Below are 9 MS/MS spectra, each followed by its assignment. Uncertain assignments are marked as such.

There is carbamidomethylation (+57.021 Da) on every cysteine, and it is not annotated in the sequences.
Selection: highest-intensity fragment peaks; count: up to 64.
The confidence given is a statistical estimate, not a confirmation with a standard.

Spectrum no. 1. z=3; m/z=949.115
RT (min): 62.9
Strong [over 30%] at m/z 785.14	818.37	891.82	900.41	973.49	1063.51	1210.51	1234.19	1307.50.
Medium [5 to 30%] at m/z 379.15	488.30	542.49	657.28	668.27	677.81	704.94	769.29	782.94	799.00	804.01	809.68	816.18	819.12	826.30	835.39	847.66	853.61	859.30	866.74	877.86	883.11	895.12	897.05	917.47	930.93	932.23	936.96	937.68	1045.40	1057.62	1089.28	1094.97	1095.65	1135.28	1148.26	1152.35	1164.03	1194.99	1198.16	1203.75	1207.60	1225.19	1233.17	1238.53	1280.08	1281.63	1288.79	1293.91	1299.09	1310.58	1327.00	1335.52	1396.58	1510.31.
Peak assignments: 379.15 = y3, 542.49 = y4, 657.28 = y5, 785.14 = y6, 900.41 = y7, 1063.51 = y8, 1210.51 = y9, 1281.63 = y10, 1396.58 = y11, 895.12 = y14++, 1288.79 = y21++, 847.66 = b8, 1057.62 = b10, 668.27 = b12++, 782.94 = b14++, 818.37 = b15++, 891.82 = b16++, 973.49 = b17++, 1094.97 = b19++, 1234.19 = b21++, 1307.50 = b22++, 1045.40 = y8-H2O, 809.68 = b15-H2O++, 883.11 = b16-H2O++, 1225.19 = b21-H2O++, 1299.09 = b22-NH3++ or b22-H2O++
Sequences that fit:
1) GVLPETHLPLFMNDAFYDQDYFGR, probability 0.99
Monoisotopic mass: 2844.3218 Da; Matched intensity: 68%; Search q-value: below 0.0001

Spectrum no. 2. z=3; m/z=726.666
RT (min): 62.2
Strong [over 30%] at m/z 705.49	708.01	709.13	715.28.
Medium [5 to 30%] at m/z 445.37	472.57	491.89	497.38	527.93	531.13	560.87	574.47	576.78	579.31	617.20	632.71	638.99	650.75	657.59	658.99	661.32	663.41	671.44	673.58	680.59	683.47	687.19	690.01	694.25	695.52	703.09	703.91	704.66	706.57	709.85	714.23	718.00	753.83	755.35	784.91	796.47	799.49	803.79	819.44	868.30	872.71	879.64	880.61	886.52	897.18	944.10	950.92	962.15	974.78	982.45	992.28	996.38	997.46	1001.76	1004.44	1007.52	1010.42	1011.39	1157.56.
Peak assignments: 705.49 = y6, 819.44 = y7, 796.47 = b6, 1010.42 = b8, 1157.56 = b9, 579.31 = b9++, 680.59 = b11++, 950.92 = b16++, 706.57 = y6 13C, 1011.39 = b8 13C
Sequences that fit:
1) TPTFWYTLFDSNPDNTMK, probability 0.90
Monoisotopic mass: 2176.9776 Da; Matched intensity: 22%; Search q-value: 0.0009

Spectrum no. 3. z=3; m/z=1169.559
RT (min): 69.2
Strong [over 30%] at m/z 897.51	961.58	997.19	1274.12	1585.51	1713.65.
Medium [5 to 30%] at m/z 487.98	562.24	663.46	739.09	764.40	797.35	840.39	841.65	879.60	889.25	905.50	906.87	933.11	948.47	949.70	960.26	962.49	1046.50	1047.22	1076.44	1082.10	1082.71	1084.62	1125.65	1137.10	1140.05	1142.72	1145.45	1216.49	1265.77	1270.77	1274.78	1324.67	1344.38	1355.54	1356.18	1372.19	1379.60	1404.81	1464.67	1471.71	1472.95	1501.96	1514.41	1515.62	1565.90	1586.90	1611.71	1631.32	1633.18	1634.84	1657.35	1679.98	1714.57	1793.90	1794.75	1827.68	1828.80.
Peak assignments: 562.24 = y5, 663.46 = y6, 764.40 = y7, 948.47 = y9, 1076.44 = y10, 1679.98 = y15, 840.39 = y15++, 1793.90 = y16, 897.51 = y16++, 933.11 = y17++, 961.58 = y18++, 997.19 = y19++, 1046.50 = y20++, 1082.10 = y21++, 1274.12 = y25++, 1355.54 = y26++, 797.35 = b6, 960.26 = b7, 1344.38 = b11, 1514.41 = b13, 1585.51 = b14, 1713.65 = b16, 1827.68 = b17, 1142.72 = b21++, 1372.19 = b25++, 1472.95 = b27++, 1501.96 = b28++, 487.98 = y4-NH3, 905.50 = b17-H2O++, 1565.90 = b29++ or y29++, 1714.57 = b16 13C, 1794.75 = y16 13C, 1828.80 = b17 13C
Sequences that fit:
1) DIFYEEYPASEAVAGANPVM(ox)IFQAITTGQMAR, probability 0.90
Monoisotopic mass: 3505.6534 Da; Matched intensity: 71%; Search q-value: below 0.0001

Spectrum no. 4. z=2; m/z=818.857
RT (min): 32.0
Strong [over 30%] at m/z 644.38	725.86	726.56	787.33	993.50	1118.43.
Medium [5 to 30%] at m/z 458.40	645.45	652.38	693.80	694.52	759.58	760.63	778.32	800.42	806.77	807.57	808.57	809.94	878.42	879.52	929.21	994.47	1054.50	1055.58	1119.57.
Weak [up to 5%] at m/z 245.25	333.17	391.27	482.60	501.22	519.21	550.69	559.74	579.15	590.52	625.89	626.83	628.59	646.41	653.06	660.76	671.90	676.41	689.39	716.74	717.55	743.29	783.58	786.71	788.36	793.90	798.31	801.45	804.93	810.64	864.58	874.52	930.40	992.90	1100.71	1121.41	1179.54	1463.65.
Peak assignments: 458.40 = y4, 644.38 = y5, 759.58 = y6, 874.52 = y7, 1118.43 = y9, 652.38 = y11++, 725.86 = y12++, 783.58 = y13++, 391.27 = b4, 519.21 = b5, 878.42 = b8, 993.50 = b9, 1179.54 = b10, 501.22 = b5-H2O, 809.94 = parent-H2O++, 645.45 = y5 13C, 760.63 = y6 13C, 879.52 = b8 13C, 994.47 = b9 13C, 1119.57 = y9 13C
Sequences that fit:
1) ADFGKPM(ox)DDWPGER, probability 0.99
Monoisotopic mass: 1635.6988 Da; Matched intensity: 51%; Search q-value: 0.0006

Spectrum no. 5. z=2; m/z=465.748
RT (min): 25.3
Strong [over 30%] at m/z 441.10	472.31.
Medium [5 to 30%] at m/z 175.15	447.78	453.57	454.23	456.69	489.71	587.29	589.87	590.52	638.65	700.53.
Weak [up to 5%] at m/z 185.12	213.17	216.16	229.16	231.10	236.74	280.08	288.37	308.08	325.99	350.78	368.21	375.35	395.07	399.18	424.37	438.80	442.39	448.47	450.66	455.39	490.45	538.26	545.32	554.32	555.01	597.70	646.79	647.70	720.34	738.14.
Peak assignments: 175.15 = y1, 375.35 = y3, 472.31 = y4, 236.74 = y4++, 587.29 = y5, 700.53 = y6, 350.78 = y6++, 231.10 = b2, 454.23 = y4-H2O, 441.10 = b4-H2O, 456.69 = parent-H2O++
Sequences that fit:
1) ETLDPSLR, probability 0.95
Monoisotopic mass: 929.4818 Da; Matched intensity: 63%; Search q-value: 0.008

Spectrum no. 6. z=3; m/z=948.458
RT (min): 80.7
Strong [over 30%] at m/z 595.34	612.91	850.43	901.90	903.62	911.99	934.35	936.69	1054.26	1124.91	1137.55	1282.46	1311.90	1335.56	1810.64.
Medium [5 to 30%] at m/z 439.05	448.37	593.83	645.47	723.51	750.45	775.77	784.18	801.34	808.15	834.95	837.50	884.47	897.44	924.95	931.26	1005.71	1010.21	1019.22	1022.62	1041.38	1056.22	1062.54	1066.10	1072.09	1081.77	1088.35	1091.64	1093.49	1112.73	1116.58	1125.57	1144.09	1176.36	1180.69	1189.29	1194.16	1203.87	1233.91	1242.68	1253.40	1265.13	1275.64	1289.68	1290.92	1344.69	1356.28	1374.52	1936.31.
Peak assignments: 645.47 = y5, 1180.69 = y9, 1311.90 = y10, 934.35 = y16++, 1112.73 = y20++, 1176.36 = b11, 1335.56 = b24++, 903.62 = b17-H2O++
Sequences that fit:
1) FEVDEADGIVTGGIEMCLFDKKVDR, probability 0.85
2) something unlisted, probability 0.15
Monoisotopic mass: 2842.3517 Da; Matched intensity: 15%; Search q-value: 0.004

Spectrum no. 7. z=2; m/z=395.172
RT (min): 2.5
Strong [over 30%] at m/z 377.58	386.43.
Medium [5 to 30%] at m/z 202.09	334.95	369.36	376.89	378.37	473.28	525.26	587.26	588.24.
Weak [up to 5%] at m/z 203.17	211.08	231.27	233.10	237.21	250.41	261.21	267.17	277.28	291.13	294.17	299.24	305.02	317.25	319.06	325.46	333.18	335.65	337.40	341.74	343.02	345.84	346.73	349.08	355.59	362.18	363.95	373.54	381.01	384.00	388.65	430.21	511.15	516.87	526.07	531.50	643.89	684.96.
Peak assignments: 473.28 = y4, 237.21 = y4++, 587.26 = y5, 294.17 = y5++, 299.24 = b3-H2O, 386.43 = parent-H2O++
Sequences that fit:
1) DSNPDNK, probability 0.30
2) something unlisted, probability 0.70

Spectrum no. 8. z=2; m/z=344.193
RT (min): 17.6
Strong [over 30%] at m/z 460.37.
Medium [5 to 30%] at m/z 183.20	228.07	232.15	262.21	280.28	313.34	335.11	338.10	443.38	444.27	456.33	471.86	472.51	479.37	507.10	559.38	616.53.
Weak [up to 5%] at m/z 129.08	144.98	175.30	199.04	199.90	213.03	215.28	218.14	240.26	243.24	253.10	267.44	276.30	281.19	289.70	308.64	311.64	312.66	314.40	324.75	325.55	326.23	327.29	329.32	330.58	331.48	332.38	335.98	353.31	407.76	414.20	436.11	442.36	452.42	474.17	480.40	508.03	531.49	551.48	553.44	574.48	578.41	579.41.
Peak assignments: 175.30 = y1, 232.15 = y2, 460.37 = y4, 559.38 = y5, 280.28 = y5++, 616.53 = y6, 129.08 = b2, 228.07 = b3, 456.33 = b5, 443.38 = y4-NH3, 335.11 = parent-H2O++
Sequences that fit:
1) AGVLDGR, probability 0.65
2) something unlisted, probability 0.35

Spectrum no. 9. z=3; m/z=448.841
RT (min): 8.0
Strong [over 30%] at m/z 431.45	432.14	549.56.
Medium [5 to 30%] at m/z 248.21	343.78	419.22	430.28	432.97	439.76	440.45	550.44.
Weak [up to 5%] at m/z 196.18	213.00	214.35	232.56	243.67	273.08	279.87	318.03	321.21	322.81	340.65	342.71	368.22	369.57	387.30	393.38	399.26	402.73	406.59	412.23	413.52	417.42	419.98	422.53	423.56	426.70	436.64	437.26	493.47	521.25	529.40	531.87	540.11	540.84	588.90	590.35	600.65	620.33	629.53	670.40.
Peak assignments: none
Sequences that fit: none found

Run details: Species of origin: Verticillium longisporum. The study compares the secreted proteins (exoproteome) of the vascular plant pathogen Verticillium longisporum grown in different media, including non-plant media, pectin-rich simulated xylem medium and xylem sap extracted from Brassica napus. Pre-grown mycelium was shifted into each medium for four days, and supernatant proteins were analysed by gel-based label-free LC-MS/MS. The sample: strain: Vl43; material: culture supernatant (exoproteome); medium: simulated xylem medium; time: 4 days in test medium after 4 days pre-culture. Peptides were generated by digestion with trypsin. The peptide ions were fragmented by CID; the mass spectrometer was LTQ Orbitrap Velos. Fragment m/z values are accurate only to about 0.5.